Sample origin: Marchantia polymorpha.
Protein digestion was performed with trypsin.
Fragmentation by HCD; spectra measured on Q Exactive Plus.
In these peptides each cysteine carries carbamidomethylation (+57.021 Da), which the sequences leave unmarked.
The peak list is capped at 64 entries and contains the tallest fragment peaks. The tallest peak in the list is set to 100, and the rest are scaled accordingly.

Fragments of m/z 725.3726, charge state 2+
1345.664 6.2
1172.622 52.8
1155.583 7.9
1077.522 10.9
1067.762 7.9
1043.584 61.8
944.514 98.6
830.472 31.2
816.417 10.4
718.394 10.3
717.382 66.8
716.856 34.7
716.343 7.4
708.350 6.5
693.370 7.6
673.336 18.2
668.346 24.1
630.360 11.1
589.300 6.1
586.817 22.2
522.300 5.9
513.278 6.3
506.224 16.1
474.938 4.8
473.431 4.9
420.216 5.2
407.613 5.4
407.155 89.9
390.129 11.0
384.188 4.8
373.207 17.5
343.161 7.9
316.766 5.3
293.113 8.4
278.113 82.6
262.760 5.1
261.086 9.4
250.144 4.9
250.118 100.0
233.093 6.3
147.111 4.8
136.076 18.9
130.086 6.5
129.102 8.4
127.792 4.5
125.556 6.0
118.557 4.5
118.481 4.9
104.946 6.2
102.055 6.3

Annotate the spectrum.
102.055 is immonium E; 129.102 is y1-H2O; 130.086 is y1-NH3; 136.076 is immonium Y; 147.111 is y1; 250.118 is a2; 261.086 is b2-NH3; 278.113 is b2; 293.113 is internal YE; 343.161 is internal EVN; 373.207 is y3; 390.129 is b3-NH3; 407.155 is b3; 506.224 is b4; 522.300 is y9^2+; 586.817 is y10^2+; 630.360 is y5; 668.346 is y11^2+; 716.856 is parent-NH3^2+; 717.382 is y6; 830.472 is y7; 944.514 is y8; 1043.584 is y9; 1077.522 is b9; 1172.622 is y10

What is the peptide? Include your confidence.
NYEVNLSTRPEK (0.99)